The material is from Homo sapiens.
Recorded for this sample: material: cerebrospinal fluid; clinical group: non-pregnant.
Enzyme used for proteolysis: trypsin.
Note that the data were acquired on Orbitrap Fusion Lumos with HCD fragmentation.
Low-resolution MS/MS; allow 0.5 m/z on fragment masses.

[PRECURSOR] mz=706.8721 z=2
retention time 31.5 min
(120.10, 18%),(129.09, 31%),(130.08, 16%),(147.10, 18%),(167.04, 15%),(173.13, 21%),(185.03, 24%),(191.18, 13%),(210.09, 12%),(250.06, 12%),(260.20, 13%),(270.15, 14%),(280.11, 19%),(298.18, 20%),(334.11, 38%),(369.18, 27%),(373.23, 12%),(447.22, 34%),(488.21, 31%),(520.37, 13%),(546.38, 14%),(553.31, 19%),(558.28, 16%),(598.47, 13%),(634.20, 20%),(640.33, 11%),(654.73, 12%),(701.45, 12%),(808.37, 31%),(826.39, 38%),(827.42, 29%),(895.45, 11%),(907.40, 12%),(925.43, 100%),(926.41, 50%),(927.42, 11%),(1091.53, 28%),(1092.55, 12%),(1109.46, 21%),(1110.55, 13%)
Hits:
#1 SSIQHSSVVPSIAT 99%
Modified residues: none
Formula: C60H101N17O22
Calculated mass: 1411.7307 Da
Explained intensity: 53%
Bond coverage: 7 of 13
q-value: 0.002
Species: Homo sapiens
Residues the ladder does not order: S1-H5, S7-V8, P10-S11
Ion assignments: 925.43 [b9], 926.41 [b9 M+1], 826.39 [b8], 808.37 [b8-H2O], 488.21 [y5], 1091.53 [b11-H2O], 1109.46 [b11], 173.13 [y2-H2O], 553.31 [b5], 147.10 [a2], 120.10 [y1], 270.15 [b3-H2O], 191.18 [y2], 260.20 [a3], 1110.55 [b11 M+1], 907.40 [b9-H2O], 373.23 [y4-H2O], 640.33 [b6]